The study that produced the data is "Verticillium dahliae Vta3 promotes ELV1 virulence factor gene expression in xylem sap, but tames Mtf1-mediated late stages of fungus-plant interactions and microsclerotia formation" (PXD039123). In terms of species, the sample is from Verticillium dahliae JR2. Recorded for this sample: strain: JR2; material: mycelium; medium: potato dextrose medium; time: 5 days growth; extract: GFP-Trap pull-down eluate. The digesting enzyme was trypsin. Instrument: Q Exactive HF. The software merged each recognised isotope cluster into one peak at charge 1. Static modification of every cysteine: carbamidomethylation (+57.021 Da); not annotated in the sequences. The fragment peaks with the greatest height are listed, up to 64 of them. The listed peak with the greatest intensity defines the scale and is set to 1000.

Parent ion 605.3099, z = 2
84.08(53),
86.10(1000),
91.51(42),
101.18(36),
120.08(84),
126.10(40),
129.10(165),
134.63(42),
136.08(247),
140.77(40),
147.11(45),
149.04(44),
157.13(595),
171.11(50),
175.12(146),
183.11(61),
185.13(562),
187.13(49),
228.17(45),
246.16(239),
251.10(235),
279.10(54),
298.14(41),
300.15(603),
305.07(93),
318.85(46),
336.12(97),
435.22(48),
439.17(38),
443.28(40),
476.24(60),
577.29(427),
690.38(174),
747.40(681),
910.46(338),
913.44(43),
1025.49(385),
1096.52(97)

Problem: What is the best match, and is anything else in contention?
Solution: LADYGLTTEAR
Confidence in the match: very high, 99%
Alternative assignments: n/a

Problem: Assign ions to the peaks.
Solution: 86.10 is L/I immonium, 136.08 is Y immonium, 157.13 is a2, 171.11 is internal GL, 175.12 is y1, 185.13 is b2, 246.16 is y2, 251.10 is internal DY-CO, 279.10 is internal DY, 300.15 is b3, 336.12 is internal DYG, 435.22 is internal YGLT, 476.24 is y4, 577.29 is y5, 690.38 is y6, 747.40 is y7, 910.46 is y8, 1025.49 is y9, 1096.52 is y10

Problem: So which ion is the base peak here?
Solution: The peak at m/z 86.10 is L/I immonium: the immonium ion of leucine or isoleucine.